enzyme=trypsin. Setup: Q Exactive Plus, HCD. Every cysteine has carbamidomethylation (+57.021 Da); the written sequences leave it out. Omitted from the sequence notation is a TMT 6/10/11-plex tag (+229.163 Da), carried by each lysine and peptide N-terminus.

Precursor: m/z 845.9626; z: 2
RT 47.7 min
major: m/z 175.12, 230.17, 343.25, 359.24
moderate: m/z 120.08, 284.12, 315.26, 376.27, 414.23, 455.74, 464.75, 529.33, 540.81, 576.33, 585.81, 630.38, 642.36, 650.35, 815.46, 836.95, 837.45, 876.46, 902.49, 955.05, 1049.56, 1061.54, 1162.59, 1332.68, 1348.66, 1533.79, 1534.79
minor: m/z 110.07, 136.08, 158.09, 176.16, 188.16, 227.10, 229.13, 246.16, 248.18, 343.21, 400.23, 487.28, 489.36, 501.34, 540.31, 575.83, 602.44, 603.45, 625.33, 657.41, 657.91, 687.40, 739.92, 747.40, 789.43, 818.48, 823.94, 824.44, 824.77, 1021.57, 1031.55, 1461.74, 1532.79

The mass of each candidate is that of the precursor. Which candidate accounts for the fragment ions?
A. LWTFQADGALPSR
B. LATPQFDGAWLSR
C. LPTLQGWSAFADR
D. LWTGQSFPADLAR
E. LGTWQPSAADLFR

Which one? D, LWTGQSFPADLAR. The b and y ions that match come to 7 for A, 3 for B, 3 for C, 17 for D and 6 for E.

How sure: 99%
Explained peaks:
359.24: y3
230.17: whole tag
343.25: b1
175.12: y1
1348.66: y12
315.26: a1
529.33: b2
1332.68: b10
1162.59: y11
1049.56: b7
642.36: y6
837.45: p-NH3^2
284.12: int. PAD
1061.54: y10
630.38: b3
902.49: b6
120.08: imm F
836.95: p-H2O^2
815.46: b5
876.46: y8
625.33: y6-NH3
1031.55: b7-H2O
501.34: a2
789.43: y7
246.16: y2
229.13: y2-NH3
158.09: y1-NH3
687.40: b4
1021.57: a7